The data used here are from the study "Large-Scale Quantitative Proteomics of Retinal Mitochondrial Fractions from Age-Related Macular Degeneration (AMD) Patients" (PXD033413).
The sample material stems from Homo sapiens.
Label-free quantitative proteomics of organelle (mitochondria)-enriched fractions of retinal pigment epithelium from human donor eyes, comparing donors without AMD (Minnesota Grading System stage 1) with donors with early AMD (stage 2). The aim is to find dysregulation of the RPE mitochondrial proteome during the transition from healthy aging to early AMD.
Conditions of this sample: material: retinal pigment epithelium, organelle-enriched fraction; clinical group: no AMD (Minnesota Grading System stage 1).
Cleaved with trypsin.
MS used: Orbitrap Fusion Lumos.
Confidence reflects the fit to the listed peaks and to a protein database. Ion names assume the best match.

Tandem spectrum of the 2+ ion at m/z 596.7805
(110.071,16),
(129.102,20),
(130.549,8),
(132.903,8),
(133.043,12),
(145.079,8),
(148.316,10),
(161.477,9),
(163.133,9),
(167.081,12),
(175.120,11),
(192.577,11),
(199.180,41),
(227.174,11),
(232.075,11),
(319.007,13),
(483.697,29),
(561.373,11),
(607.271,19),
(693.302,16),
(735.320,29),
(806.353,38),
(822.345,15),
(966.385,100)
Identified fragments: 175.120 (y1), 607.271 (y5), 735.320 (y6), 806.353 (y7), 966.385 (y8), 483.697 (y8 2+), 227.174 (b2), 199.180 (a2), 232.075 (internal C(+57.02)A), 133.043 (Imm-C(cam))
Peptide call: IIC(+57.02)AQQC(+57.02)SGR (0.99)
Theoretical neutral mass: 1191.5489 Da | Precursor mass error: -2.0 ppm | Explained intensity: 65% | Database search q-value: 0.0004 | Species: Homo sapiens | Observed mass: 1191.546 Da | Residues whose order the peaks leave open: Q6-G9